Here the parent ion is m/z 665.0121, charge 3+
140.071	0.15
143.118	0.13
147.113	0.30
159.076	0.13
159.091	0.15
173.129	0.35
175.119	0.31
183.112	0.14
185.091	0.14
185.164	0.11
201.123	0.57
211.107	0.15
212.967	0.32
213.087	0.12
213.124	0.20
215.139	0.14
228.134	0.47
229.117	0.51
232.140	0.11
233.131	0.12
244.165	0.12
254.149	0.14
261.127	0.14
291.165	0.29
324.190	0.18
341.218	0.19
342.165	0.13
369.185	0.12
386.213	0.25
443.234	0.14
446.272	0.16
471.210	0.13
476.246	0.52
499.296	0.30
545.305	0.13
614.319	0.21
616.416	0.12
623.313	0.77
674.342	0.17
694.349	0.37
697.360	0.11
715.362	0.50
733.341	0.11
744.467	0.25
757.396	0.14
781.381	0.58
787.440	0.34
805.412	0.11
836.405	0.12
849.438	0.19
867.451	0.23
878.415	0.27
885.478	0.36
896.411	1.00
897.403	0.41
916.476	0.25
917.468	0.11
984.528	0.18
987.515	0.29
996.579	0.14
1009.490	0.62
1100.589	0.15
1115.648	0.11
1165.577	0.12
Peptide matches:
#1 VQLSTGELGVIDSAFGQSGK: 0.99
Molecular formula: C86H141N23O31
Matched intensity: 48%
Bond coverage: 12 of 19
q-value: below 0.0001
Source protein: Selenocysteine-specific elongation factor (EEFSEC, A0AAA9TPD5)
Organism: Bos taurus
Order taken from the database: V1-Q2, S4-E7, G9-V10, G16-Q17, S18-G19
Fragment matches:
140.071	0.15 "none"
143.118	0.13 "none"
147.113	0.30 "y(1)"
159.076	0.13 "int. TG"
159.091	0.15 "none"
173.129	0.35 "int. LS-CO"
175.119	0.31 "none"
183.112	0.14 "int. LS-H2O"
185.091	0.14 "none"
185.164	0.11 "none"
201.123	0.57 "int. LS"
211.107	0.15 "b(2)-NH3"
212.967	0.32 "none"
213.087	0.12 "none"
213.124	0.20 "none"
215.139	0.14 "none"
228.134	0.47 "b(2)"
229.117	0.51 "none"
232.140	0.11 "none"
233.131	0.12 "none"
244.165	0.12 "none"
254.149	0.14 "none"
261.127	0.14 "none"
291.165	0.29 "y(3)"
324.190	0.18 "b(3)-NH3"
341.218	0.19 "b(3)"
342.165	0.13 "none"
369.185	0.12 "none"
386.213	0.25 "none"
443.234	0.14 "none"
446.272	0.16 "none"
471.210	0.13 "none"
476.246	0.52 "y(5)"
499.296	0.30 "none"
545.305	0.13 "none"
614.319	0.21 "none"
616.416	0.12 "none"
623.313	0.77 "y(6)"
674.342	0.17 "none"
694.349	0.37 "y(7)"
697.360	0.11 "none"
715.362	0.50 "b(7)"
733.341	0.11 "none"
744.467	0.25 "none"
757.396	0.14 "none"
781.381	0.58 "y(8)"
787.440	0.34 "none"
805.412	0.11 "none"
836.405	0.12 "none"
849.438	0.19 "none"
867.451	0.23 "b(9)-H2O"
878.415	0.27 "none"
885.478	0.36 "none"
896.411	1.00 "y(9)"
897.403	0.41 "none"
916.476	0.25 "none"
917.468	0.11 "none"
984.528	0.18 "b(10)"
987.515	0.29 "none"
996.579	0.14 "none"
1009.490	0.62 "y(10)"
1100.589	0.15 "none"
1115.648	0.11 "none"
1165.577	0.12 "y(12)"
Probable second peptide in the scan: EVLAELEALEGR/2 at m/z 664.86, with y(1) (175.12), b(2) (229.12), y(2) (232.14), y(5) (545.31), y(6) (674.34), y(8) (916.48), y(9) (987.52), y(10) (1100.59)

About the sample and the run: Sample origin: Bos taurus. Recorded for this sample: strain: German Holstein; material: kidney cortex and medulla; medium: total mixed ration, 15% crude protein. Peptides were produced with trypsin as the protease. The instrument used was Q Exactive HF.